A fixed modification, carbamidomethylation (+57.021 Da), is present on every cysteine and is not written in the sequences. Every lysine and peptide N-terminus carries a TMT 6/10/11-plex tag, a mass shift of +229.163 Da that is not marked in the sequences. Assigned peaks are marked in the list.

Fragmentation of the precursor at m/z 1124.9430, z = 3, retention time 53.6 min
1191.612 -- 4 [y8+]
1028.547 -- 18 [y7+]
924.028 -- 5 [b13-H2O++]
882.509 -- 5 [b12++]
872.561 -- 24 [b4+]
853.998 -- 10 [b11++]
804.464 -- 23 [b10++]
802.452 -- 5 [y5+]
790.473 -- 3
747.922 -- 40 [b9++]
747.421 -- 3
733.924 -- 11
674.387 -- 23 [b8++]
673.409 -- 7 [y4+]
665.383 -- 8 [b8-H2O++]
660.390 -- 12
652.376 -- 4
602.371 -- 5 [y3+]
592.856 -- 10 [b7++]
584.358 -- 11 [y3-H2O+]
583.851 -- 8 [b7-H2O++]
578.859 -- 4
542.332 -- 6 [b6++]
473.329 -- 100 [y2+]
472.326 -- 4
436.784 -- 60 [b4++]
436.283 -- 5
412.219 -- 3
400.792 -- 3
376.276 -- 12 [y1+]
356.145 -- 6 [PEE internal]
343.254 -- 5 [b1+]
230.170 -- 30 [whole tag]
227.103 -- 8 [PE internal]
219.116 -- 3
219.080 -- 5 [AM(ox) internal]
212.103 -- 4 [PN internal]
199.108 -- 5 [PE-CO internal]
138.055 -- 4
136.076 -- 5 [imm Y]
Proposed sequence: LGKDPNTYFIVGTAM(ox)VYPEEAEPK (confidence 99%)
Modifications: oxidation on M15
Molecular formula: C146[13C]12H245N30[15N]3O45S
Calculated monoisotopic mass: 3371.7932 Da
Error: +4.1 ppm
Backbone bonds with an ion: 16 of 23
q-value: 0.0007
Source protein: DNA damage-binding protein 1 (Ddb1, Q3U1J4)
Position in protein: 821-844
Taxon: Mus musculus
Measured neutral mass: 3371.807 Da
Residues the ladder does not order: G2-D4, P5-N6, T13-V16, P18-E19

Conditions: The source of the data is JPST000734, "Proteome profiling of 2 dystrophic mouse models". Sample from Mus musculus. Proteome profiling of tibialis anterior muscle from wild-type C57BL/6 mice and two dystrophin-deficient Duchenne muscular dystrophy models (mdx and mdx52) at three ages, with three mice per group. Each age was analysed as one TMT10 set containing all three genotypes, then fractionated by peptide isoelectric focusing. Sample conditions: strain: C57BL/6 background; material: tibialis anterior muscle; health: mixed: healthy and Duchenne muscular dystrophy models; time: 16 weeks of age; multiplexed genotypes: wild type, mdx, mdx52 (3 mice each); fraction: IEF fraction 47. The proteins had been digested by trypsin. The instrument was Q Exactive, and the fragmentation method was HCD.